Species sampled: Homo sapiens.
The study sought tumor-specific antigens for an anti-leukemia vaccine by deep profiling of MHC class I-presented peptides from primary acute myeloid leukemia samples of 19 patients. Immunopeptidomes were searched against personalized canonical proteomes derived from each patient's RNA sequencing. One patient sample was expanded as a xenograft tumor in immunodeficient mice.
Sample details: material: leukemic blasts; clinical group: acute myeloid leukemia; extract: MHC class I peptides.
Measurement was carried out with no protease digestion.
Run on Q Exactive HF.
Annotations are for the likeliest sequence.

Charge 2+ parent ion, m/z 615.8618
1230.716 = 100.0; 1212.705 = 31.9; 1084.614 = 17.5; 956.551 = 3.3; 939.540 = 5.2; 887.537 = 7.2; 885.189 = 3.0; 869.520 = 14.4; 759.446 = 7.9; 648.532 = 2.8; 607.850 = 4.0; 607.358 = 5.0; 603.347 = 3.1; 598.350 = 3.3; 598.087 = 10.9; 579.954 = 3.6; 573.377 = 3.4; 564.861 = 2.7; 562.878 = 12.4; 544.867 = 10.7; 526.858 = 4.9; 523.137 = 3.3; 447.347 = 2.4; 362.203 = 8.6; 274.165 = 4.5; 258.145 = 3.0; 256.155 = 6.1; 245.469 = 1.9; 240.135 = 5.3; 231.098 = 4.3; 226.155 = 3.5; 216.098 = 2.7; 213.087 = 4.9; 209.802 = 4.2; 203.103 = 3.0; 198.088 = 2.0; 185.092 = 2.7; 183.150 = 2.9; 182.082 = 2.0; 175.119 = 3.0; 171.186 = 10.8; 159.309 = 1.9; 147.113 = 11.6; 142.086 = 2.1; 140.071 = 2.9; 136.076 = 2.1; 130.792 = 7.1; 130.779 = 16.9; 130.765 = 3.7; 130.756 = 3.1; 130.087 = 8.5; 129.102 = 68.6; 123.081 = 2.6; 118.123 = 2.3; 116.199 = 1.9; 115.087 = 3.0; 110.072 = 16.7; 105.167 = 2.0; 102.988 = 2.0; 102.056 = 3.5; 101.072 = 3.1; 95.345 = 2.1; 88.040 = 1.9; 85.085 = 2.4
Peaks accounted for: 101.07 Imm-Q, 102.06 a1, 129.10 y1-18, 130.09 y1-17, 147.11 y1, 203.10 a2, 213.09 b2-18, 231.10 b2, 258.15 y2-17, 362.20 y3, 603.35 y5, 759.45 y6, 869.52 b7, 887.54 y7, 956.55 b8, 1084.61 b9, 1230.72 prec
Ranked matches:
- ETLKRLQSQK (confident)
PTMs: none | Theoretical neutral mass: 1229.7092 Da | Protein: Dynein light chain roadblock-type 1 (DYNLRB1, Q9NP97) | Position in protein: 6-15 | Organism: Homo sapiens | Neutral mass: 1229.709 Da | Stretches of unproven order: E1-T2, L6-Q7